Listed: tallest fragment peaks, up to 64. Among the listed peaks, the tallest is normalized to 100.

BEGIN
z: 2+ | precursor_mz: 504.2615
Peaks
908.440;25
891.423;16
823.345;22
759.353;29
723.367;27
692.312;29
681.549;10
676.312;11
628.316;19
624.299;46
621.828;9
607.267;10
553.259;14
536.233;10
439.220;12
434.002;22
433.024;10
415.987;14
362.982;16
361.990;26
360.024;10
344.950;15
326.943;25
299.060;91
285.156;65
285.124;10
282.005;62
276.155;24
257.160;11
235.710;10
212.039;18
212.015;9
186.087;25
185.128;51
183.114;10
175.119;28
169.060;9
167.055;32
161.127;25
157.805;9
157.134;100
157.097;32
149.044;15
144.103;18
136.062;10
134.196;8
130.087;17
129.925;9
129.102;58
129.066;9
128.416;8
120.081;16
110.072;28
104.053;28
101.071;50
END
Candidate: no peptide assigned

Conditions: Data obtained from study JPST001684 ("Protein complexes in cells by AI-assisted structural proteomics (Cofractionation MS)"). Sample origin: Bacillus subtilis subsp. subtilis str. 168. Experimental condition: strain: 168. Digestion protease: trypsin. Data were collected on Q Exactive.